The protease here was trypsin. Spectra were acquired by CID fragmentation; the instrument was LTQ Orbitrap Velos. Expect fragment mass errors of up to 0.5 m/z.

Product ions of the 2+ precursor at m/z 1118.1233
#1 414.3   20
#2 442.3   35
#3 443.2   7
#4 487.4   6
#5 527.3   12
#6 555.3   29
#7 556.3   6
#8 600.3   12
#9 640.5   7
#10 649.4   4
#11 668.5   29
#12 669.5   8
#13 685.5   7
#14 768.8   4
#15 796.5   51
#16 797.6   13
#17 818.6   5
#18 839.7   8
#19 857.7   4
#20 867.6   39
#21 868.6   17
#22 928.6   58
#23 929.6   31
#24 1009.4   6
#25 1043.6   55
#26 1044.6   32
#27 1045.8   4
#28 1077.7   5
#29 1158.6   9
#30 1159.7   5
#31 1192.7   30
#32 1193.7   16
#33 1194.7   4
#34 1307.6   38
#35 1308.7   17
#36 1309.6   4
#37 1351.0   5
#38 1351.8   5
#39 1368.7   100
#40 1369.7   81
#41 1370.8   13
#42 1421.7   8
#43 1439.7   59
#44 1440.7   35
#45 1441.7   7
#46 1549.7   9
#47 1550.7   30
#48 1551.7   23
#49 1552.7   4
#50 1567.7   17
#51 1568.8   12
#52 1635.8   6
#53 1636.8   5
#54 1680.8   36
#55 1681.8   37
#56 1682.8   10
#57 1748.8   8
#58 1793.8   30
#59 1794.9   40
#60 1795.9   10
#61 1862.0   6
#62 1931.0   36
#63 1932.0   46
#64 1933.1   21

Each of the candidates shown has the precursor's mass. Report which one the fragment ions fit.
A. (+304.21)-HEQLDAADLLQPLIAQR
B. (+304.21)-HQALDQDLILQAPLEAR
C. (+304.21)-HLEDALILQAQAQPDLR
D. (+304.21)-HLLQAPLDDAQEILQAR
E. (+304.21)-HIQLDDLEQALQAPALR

Final answer: D, (+304.21)-HLLQAPLDDAQEILQAR.

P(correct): 99%
Peak identities: 414.3: a1+, 442.3: b1+, 443.2: b1+ iso1, 487.4: y4+, 527.3: a2+, 555.3: b2+, 556.3: b2+ iso1, 600.3: y5+, 640.5: a3+, 668.5: b3+, 669.5: b3+ iso1, 796.5: b4+, 797.6: b4+ iso1, 818.6: b12++, 867.6: b5+, 868.6: b5+ iso1, 928.6: y8+, 929.6: y8+ iso1, 1043.6: y9+, 1044.6: y9+ iso1, 1077.7: b7+, 1158.6: y10+, 1159.7: y10+ iso1, 1192.7: b8+, 1193.7: b8+ iso1, 1307.6: b9+, 1308.7: b9+ iso1, 1368.7: y12+, 1369.7: y12+ iso1, 1421.7: y13-H2O+, 1439.7: y13+, 1440.7: y13+ iso1, 1567.7: y14+, 1568.8: y14+ iso1, 1635.8: b12+, 1636.8: b12+ iso1, 1680.8: y15+, 1681.8: y15+ iso1, 1793.8: y16+, 1794.9: y16+ iso1, 1862.0: b14+